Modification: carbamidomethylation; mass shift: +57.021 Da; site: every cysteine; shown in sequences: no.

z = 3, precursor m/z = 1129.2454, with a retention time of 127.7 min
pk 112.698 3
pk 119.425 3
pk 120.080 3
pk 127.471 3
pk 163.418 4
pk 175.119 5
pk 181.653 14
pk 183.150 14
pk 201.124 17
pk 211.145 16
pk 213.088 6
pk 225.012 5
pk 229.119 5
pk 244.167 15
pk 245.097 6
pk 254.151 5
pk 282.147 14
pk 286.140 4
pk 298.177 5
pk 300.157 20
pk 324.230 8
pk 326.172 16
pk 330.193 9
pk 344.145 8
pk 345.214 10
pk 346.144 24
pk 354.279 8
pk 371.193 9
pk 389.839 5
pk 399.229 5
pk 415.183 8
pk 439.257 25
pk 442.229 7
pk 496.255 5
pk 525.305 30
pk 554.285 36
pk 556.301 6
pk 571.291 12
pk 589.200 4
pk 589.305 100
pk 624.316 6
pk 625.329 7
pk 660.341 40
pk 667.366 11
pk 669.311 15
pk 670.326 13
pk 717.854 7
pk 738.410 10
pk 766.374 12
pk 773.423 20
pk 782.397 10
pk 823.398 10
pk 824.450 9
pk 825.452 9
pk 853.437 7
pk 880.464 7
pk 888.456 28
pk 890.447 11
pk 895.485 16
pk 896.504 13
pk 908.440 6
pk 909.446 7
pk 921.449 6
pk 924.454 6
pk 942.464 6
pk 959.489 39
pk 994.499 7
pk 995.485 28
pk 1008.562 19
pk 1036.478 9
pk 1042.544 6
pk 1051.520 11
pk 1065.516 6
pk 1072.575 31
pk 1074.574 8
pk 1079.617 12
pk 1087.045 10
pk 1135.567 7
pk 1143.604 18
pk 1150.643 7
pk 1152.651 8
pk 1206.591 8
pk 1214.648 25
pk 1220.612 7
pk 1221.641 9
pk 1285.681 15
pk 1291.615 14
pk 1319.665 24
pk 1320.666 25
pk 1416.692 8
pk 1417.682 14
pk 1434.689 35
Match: EVAVDVASHSPQVDPILDDLAAALADIAPM(+15.99)TPK (high)
PTMs: oxidation on M30
Elemental formula: C148H241N37O51S
Monoisotopic mass: 3384.7123 Da
Precursor mass error: +0.6 ppm
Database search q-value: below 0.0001
From protein: Probable multifunctional mycocerosic acid synthase membrane-associated Mas (mas, I6Y231)
Residues: 719-751
Order not fixed by the main ion series: E1-V2, D5-H9, P11-Q12, I16-D19, P29-M30, P32-K33
Marked peaks:
ion	m/z
y5	589.305
y6	660.341
y9	959.489
internal PILDD	554.285
b14	1434.689
y10	1072.575
y5-CH4SO	525.305
b10	995.485
y8	888.456
b13 iso1	1320.666
y12	1214.648
internal DPIL	439.257
internal PM(+15.99)T	346.144
b13	1319.665
y7	773.423
b3	300.157
y11	1143.604
a2	201.124
y9-CH4SO	895.485
internal PI	211.145
internal DPI	326.172
y13	1285.681
y2	244.167
internal PI-CO	183.150
b3-H2O	282.147
b14-NH3	1417.682
y11-CH4SO	1079.617
y5-H2O	571.291
b15^2	766.374
b9-H2O	890.447
internal PILDDL	667.366
y3	345.214
internal DLAA	371.193
y8-CH4SO	824.450
y8-CH4SO iso1	825.452
internal LDD	344.145
internal PIL	324.230
b14-H2O	1416.692
internal DDLA	415.183
y21-H2O^2	1074.574
b19^2	994.499
b12	1220.612
b14^2	717.854
y12-CH4SO	1150.643
internal PM(+15.99)	245.097
b9	908.440
internal DP	213.088
y9-NH3	942.464
b4	399.229
b2	229.119
internal AVD	286.140

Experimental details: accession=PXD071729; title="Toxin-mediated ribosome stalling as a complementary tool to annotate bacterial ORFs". The biological material was derived from Mycobacterium tuberculosis H37Rv. The digestion used trypsin. Which instrument? Orbitrap Eclipse.